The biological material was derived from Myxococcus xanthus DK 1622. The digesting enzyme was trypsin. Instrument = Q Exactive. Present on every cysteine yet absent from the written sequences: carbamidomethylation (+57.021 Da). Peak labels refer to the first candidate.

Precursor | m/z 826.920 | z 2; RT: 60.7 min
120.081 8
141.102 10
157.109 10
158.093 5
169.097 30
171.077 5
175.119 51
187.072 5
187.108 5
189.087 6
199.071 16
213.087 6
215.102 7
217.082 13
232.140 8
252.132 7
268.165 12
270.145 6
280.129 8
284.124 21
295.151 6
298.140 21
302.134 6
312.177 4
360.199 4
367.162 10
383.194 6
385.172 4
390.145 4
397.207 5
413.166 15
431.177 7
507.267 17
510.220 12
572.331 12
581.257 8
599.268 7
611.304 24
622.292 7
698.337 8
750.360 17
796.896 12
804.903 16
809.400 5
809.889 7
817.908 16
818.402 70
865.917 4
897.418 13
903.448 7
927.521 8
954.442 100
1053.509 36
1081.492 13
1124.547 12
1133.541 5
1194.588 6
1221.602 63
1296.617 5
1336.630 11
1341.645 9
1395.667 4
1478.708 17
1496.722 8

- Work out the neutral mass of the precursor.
  The m/z less the proton mass (1.00728), all multiplied by 2, is 1651.825 Da.

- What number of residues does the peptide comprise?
  Residue count: 13.

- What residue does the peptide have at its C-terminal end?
  Arginine (R)

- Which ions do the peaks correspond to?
  175.119 is y1; 312.177 is y2; 572.331 is y4; 903.448 is y7; 1133.541 is y9; 1296.617 is y10; 1395.667 is y11; 698.337 is y11++; 1496.722 is y12; 1081.492 is b9; 1194.588 is b10; 1341.645 is b11; 1478.708 is b12; 157.109 is y1-H2O; 158.093 is y1-NH3; 295.151 is y2-NH3; 817.908 is precursor-H2O++; 818.402 is precursor-NH3++; 284.124 is internal TEA-H2O; 302.134 is internal TEA; 120.081 is imm. F

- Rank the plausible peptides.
  1. RTVYTEAMEIFHR: 90%
Another precursor seems to contribute: ESVDPAVGFQDFQGR (2+, m/z 826.39): 217.082 is b2; 232.140 is y2; 360.199 is y3; 431.177 is b4; 507.267 is y4; 599.268 is b6; 622.292 is y5; 897.418 is y7; 954.442 is y8; 1053.509 is y9; 1124.547 is y10; 1221.602 is y11; 1336.630 is y12